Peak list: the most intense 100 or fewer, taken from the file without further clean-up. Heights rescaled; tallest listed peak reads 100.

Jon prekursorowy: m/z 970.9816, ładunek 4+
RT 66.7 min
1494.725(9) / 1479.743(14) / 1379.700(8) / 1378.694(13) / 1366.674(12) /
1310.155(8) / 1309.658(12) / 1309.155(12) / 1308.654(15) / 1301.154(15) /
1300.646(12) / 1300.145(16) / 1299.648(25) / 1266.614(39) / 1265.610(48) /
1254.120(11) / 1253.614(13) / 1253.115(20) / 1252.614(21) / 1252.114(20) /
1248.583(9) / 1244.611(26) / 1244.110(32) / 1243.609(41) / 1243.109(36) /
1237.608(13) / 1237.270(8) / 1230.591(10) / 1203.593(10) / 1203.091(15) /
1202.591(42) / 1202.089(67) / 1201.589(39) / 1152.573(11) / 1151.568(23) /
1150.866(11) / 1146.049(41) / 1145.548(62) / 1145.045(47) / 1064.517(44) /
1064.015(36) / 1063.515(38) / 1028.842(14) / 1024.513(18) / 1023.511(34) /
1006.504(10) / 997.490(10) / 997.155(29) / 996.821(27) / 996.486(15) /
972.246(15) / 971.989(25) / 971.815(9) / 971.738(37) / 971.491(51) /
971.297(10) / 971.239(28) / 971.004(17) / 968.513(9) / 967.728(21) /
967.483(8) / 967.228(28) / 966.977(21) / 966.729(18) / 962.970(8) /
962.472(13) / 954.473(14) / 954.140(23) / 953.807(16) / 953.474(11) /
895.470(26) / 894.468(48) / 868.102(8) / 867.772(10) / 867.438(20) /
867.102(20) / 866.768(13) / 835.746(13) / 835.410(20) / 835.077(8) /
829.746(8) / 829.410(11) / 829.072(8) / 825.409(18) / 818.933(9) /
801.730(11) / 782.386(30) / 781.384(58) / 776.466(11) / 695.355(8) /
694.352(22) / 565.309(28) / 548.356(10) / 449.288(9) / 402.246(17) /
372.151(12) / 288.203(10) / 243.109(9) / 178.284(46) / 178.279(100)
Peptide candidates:
  VIVHVIDMSGLEGRDPYEDYLTINQELSEYNLR - 99%
Modified residues: none
Molecular formula: C171H266N44O57S
Theoretical neutral mass: 3879.8989 Da
Matched intensity: 71%
Source protein: GTPase ObgE (obgE, A0AC61ZZV0)
Location: 239-271
Taxon: Bacillus subtilis
Measured neutral mass: 3879.897 Da
Assignments: 288.203 (y2), 402.246 (y3), 565.309 (y4), 694.352 (y5), 781.384 (y6), 894.468 (y7), 1023.511 (y8), 1151.568 (y9), 1265.610 (y10), 1378.694 (y11), 1479.743 (y12), 449.288 (b4), 548.356 (b5), 776.466 (b7), 1063.515 (b19^2+), 1145.045 (b20^2+), 1201.589 (b21^2+), 1252.114 (b22^2+), 835.077 (b22^3+), 1308.654 (b23^2+), 953.474 (b25^3+), 996.486 (b26^3+), 1248.583 (y10-NH3), 1243.109 (b22-H2O^2+), 1299.648 (b23-H2O^2+), 966.729 (p-NH3^4+), 243.109 (int NQ), 372.151 (int NQE), 695.355 (y5 iso1), 782.386 (y6 iso1), 835.410 (b22^3+ iso1), 835.746 (b22^3+ iso2), 895.470 (y7 iso1), 953.807 (b25^3+ iso1), 954.140 (b25^3+ iso2), 954.473 (b25^3+ iso3), 966.977 (p-NH3^4+ iso1), 967.228 (p-NH3^4+ iso2), 967.483 (p-NH3^4+ iso3), 996.821 (b26^3+ iso1), 997.155 (b26^3+ iso2), 997.490 (b26^3+ iso3), 1024.513 (y8 iso1), 1064.015 (b19^2+ iso1), 1064.517 (b19^2+ iso2), 1145.548 (b20^2+ iso1), 1146.049 (b20^2+ iso2), 1152.573 (y9 iso1), 1202.089 (b21^2+ iso1), 1202.591 (b21^2+ iso2), 1203.091 (b21^2+ iso3), 1243.609 (b22-H2O^2+ iso1), 1244.110 (b22-H2O^2+ iso2), 1244.611 (b22-H2O^2+ iso3), 1252.614 (b22^2+ iso1), 1253.115 (b22^2+ iso2), 1253.614 (b22^2+ iso3), 1266.614 (y10 iso1), 1300.145 (b23-H2O^2+ iso1), 1300.646 (b23-H2O^2+ iso2), 1301.154 (b23-H2O^2+ iso3), 1309.155 (b23^2+ iso1), 1309.658 (b23^2+ iso2), 1310.155 (b23^2+ iso3), 1379.700 (y11 iso1)

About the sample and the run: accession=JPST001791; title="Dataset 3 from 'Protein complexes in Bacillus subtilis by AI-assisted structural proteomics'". Organism of origin: Bacillus subtilis subsp. subtilis str. 168. Sample conditions: strain: 168; material: cells, soluble proteome; treatment: in-cell crosslinking with DSSO; extract: crosslinked peptides enriched by cation exchange and size exclusion chromatography. Protease for the digest: trypsin. The mass spectrometer used for acquisition was Orbitrap Fusion Lumos.